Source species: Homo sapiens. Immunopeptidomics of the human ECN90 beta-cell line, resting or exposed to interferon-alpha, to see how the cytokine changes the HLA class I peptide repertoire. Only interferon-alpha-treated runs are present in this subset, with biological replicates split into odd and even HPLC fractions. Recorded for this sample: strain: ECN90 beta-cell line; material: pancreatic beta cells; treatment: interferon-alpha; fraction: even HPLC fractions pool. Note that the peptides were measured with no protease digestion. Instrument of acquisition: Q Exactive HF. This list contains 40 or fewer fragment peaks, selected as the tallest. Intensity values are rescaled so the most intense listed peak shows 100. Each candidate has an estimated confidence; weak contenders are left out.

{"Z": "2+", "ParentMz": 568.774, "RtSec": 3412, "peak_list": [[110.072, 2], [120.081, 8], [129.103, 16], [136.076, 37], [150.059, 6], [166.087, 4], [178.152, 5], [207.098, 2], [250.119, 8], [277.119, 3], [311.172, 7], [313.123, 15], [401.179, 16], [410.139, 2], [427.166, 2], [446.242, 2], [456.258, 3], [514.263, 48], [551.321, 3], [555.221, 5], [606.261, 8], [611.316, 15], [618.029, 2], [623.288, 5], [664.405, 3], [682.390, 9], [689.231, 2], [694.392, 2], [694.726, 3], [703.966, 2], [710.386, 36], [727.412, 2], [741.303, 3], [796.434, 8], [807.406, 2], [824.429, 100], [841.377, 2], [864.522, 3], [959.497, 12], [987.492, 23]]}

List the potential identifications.
  REDIPVNYM (99%)

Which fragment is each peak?
150.06  y1 +M
313.12  y2 +Y
427.17  y3 +N
623.29  y5 +PV
401.18  b3 +RED
514.26  b4 +I
611.32  b5 +P
710.39  b6 +V
824.43  b7 +N
987.49  b8 +Y
410.14  y3-NH3
606.26  y5-NH3
807.41  b7-NH3
682.39  a6
796.43  a7
959.50  a8
311.17  PVN internal
136.08  imm(Y)

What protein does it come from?
Beta-hexosaminidase subunit alpha (HEXA, P06865), residues 393 to 401.

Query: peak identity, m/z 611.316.
You are looking at b5 at m/z 611.316, which corresponds to the first 5 residues (REDIP), charge 1+.

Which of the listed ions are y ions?
y1, y2, y3 and y5.